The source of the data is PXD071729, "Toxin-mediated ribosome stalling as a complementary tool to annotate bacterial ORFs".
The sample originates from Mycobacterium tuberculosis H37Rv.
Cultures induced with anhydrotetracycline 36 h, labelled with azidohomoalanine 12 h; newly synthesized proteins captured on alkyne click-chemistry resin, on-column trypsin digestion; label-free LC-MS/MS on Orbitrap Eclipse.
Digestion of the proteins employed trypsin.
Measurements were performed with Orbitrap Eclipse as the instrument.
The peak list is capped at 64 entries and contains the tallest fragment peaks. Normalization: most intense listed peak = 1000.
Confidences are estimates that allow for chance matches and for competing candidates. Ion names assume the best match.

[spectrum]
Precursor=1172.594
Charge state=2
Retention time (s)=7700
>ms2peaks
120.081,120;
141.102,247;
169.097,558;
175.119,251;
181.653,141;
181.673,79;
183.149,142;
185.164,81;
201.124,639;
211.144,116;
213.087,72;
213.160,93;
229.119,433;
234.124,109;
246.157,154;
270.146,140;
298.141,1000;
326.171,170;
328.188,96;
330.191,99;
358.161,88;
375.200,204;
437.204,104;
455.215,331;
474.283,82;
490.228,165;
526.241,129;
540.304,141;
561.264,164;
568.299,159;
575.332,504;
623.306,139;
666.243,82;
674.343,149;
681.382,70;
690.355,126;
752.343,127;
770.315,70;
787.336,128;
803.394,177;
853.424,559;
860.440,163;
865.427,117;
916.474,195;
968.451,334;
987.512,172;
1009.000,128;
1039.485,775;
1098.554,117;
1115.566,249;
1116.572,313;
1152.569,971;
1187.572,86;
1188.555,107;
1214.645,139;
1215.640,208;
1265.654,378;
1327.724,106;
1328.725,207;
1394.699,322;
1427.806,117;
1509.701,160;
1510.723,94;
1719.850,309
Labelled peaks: 175.119 is y1, 474.283 is y3, 575.332 is y4, 690.355 is y5, 853.424 is y6, 968.451 is y7, 1039.485 is y8, 1152.569 is y9, 1265.654 is y10, 1394.699 is y11, 1719.850 is y14, 860.440 is y14²⁺, 1009.000 is y17²⁺, 229.119 is b2, 328.188 is b3, 803.394 is y13-NH3²⁺, 201.124 is a2, 141.102 is int. PA-CO, 169.097 is int. PA, 183.149 is int. PL-CO, 185.164 is int. LV-CO, 211.144 is int. PL, 213.160 is int. LV, 298.141 is int. PAE, 326.171 is int. PLD, 358.161 is int. LDE, 455.215 is int. EPLD, 568.299 is int. PLDEI, 623.306 is int. PAEPLD, 681.382 is int. PLDEIL
Possible peptides:
1. DLVPAEPLDEILADYDTWLR (99%)
Mods: none; Chemical formula: C107H162N24O35; Calculated monoisotopic mass: 2343.1634 Da; Intensity explained: 66%; Backbone bonds with an ion: 13 of 19; Precursor neutral mass: 2343.173 Da